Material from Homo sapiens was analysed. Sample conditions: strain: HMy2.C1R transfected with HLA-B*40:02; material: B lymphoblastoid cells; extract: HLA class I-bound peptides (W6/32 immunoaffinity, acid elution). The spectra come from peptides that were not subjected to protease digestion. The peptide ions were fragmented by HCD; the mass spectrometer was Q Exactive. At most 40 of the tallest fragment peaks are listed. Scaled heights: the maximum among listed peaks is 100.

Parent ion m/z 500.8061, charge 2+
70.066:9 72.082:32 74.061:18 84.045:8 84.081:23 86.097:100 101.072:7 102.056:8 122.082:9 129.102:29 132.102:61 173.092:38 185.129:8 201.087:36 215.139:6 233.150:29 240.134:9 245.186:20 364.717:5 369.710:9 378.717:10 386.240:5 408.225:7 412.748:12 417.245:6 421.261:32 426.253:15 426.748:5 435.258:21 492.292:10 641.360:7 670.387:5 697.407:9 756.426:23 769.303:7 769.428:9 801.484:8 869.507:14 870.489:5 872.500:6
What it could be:
- KEKPTTALL - 0.55
- KEKELQLL - 0.40
The evidence is split between these peptides.
Measured neutral mass: 999.598 Da
Annotated peaks (first sequence): 70.066 [Imm-P]; 74.061 [Imm-T]; 84.045 [Imm-E-H2O]; 84.081 [Imm-K-NH3]; 86.097 [Imm-L/I]; 102.056 [Imm-E]; 132.102 [y1]; 173.092 [int. TA]; 185.129 [int. AL]; 240.134 [b2-H2O]; 245.186 [y2]; 369.710 [b7-H2O++]; 378.717 [b7++]; 386.240 [b3]; 426.253 [b8-H2O++]; 426.748 [b8-NH3++]; 435.258 [b8++]; 492.292 [prec-NH3++]; 756.426 [b7]; 869.507 [b8]; 872.500 [y8]